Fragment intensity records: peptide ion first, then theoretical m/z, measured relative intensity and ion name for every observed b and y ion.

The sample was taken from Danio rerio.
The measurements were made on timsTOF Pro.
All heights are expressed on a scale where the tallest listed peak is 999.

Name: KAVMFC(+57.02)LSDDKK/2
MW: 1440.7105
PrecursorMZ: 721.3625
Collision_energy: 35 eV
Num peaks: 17
275.2078 539 y2
299.2078 159 b3
390.2347 539 y3
430.2483 809 b4
505.2617 745 y4
577.3167 507 b5
592.2937 999 y5
705.3777 365 y6
737.3473 143 b6
850.4314 745 b7
865.4084 301 y7
1012.4768 333 y8
1143.5173 333 y9
1167.5173 476 b10
1242.5857 190 y10
1295.6123 587 b11
1313.6228 143 y11

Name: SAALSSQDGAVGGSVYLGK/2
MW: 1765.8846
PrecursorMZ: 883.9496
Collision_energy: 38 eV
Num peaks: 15
317.2183 487 y3
343.1976 115 b4
430.2296 333 b5
480.2816 628 y4
517.2617 435 b6
579.3501 166 y5
666.3821 307 y6
723.4036 999 y7
760.3472 269 b8
780.4250 128 y8
879.4935 640 y9
888.4058 577 b10
950.5306 154 y10
987.4742 256 b11
1007.5520 115 y11

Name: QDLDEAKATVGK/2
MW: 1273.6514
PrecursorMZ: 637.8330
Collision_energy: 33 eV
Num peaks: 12
303.2027 986 y3
357.1768 162 b3
404.2504 999 y4
472.2038 150 b4
475.2875 450 y5
601.2464 400 b5
603.3824 475 y6
672.2835 300 b6
674.4196 225 y7
803.4622 500 y8
918.4891 137 y9
1031.5731 112 y10

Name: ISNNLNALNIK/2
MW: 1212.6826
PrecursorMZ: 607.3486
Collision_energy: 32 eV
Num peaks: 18
201.1234 119 b2
260.1969 497 y2
315.1663 242 b3
374.2398 420 y3
429.2092 520 b4
487.3239 999 y4
542.2933 306 b5
558.3610 41 y5
656.3362 388 b6
672.4039 894 y6
727.3734 347 b7
785.4880 214 y7
840.4574 278 b8
899.5309 41 y8
954.5003 96 b9
1013.5738 196 y9
1067.5844 114 b10
1100.6058 137 y10

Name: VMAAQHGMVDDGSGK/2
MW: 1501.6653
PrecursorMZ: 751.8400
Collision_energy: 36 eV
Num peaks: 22
231.1162 143 b2
291.1663 999 y3
302.1533 675 b3
348.1878 493 y4
373.1904 661 b4
463.2147 688 y5
501.2490 830 b5
578.2416 415 y6
638.3079 934 b6
677.3101 454 y7
695.3293 934 b7
808.3505 298 y8
826.3698 363 b8
865.3720 739 y9
925.4382 623 b9
1002.4309 649 y10
1040.4652 130 b10
1130.4895 558 y11
1155.4922 117 b11
1201.5266 130 y12
1212.5135 285 b12
1272.5637 350 y13

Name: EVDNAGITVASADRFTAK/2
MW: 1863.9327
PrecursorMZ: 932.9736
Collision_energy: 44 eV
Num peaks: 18
319.1976 508 y3
344.1452 360 b3
458.1881 442 b4
466.2660 868 y4
529.2253 999 b5
586.2467 590 b6
622.3671 688 y5
699.3308 360 b7
737.3940 786 y6
800.3785 737 b8
808.4312 852 y7
895.4632 197 y8
966.5003 164 y9
970.4840 426 b10
1065.5687 328 y10
1166.6165 344 y11
1279.7004 164 y12
1336.7219 213 y13

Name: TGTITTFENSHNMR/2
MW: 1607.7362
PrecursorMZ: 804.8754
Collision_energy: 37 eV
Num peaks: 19
260.1241 672 b3
306.1594 715 y2
373.2082 999 b4
420.2024 448 y3
474.2558 439 b5
557.2613 887 y4
575.3035 207 b6
644.2933 207 y5
722.3719 362 b7
758.3362 405 y6
851.4146 784 b8
887.3788 301 y7
965.4575 77 b9
1034.4473 336 y8
1052.4895 95 b10
1135.4949 439 y9
1236.5426 172 y10
1303.5913 77 b12
1434.6318 77 b13